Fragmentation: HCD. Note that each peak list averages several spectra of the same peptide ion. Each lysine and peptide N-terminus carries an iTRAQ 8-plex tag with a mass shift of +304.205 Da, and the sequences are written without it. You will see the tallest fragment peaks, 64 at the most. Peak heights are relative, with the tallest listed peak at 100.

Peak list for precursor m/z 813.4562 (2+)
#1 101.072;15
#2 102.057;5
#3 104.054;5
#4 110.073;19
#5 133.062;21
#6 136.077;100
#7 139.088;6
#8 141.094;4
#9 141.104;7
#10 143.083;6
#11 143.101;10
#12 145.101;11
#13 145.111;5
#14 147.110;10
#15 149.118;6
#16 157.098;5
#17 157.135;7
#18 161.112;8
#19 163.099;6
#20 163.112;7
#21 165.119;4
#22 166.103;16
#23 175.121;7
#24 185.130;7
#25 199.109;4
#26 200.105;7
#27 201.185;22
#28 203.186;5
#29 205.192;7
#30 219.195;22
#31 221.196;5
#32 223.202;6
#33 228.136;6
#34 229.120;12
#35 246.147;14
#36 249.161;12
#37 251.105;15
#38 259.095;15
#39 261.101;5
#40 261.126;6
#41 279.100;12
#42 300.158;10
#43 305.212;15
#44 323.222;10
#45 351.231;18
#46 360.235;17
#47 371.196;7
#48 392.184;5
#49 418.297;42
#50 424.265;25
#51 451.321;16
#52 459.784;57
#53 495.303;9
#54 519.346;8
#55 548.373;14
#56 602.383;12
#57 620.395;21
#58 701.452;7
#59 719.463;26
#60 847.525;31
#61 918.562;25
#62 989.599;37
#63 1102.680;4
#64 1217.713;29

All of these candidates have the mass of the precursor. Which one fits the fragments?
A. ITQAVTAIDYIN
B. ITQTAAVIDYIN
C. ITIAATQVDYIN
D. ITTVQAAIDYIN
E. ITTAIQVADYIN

D; ITTVQAAIDYIN. For the b and y ions, the match counts are 8 for A, 7 for B, 6 for C, 11 for D and 7 for E.

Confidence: 0.99
Explained peaks: immonium Q at 101.07, y1 at 133.06, immonium Y at 136.08, int(AA) at 143.08, int(AI-CO) at 157.14, int(AI) at 185.13, int(QA) at 200.11, y2-H2O at 228.14, y2-NH3 at 229.12, y2 at 246.15, int(DY-CO) at 251.11, int(DY) at 279.10, int(AID) at 300.16, tag ion at 305.21, int(AAID) at 371.20, y3-NH3 at 392.18, b1 at 418.30, b2 at 519.35, b3-H2O at 602.38, b3 at 620.40, b4-H2O at 701.45, b4 at 719.46, b5 at 847.53, b6 at 918.56, b7 at 989.60, b8 at 1102.68, b9 at 1217.71